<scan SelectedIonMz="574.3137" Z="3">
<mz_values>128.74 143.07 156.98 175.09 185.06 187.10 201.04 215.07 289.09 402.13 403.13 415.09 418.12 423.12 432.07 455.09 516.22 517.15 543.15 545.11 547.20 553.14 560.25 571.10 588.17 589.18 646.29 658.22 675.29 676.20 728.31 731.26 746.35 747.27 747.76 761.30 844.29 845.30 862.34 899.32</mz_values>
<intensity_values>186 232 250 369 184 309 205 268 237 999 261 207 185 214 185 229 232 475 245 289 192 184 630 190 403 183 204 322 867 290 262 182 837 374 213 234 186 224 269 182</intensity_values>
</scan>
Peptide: MKSVLTTTIASADLGGR
Probability correct: 0.99
Monoisotopic mass: 1719.9189 Da; Error: +0.2 ppm; Share of listed intensity explained: 63%; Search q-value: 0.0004; Organism: Trichodesmium erythraeum; Measured neutral mass: 1719.919 Da; Stretches of unproven order: M1-K2, S3-T7
Labelled peaks: 156.98 y1-H2O, 175.09 y1, 289.09 y3, 402.13 y4, 403.13 y4 13C, 418.12 a4, 423.12 b8-NH3²⁺ or b8-H2O²⁺, 432.07 b8²⁺, 517.15 y5, 588.17 y6, 589.18 y6 13C, 658.22 y7-NH3, 675.29 y7, 676.20 y7 13C, 728.31 y8-H2O, 731.26 y15²⁺, 746.35 y8, 747.27 y8 13C, 761.30 b7, 845.30 b8-NH3, 862.34 b8

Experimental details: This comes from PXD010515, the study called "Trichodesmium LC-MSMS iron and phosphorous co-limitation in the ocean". The specimen is from Trichodesmium erythraeum IMS101. Sample conditions: strain: IMS101. Proteins were digested with trypsin. Instrument of acquisition: Orbitrap Fusion. Fragment tolerance: 0.5 m/z.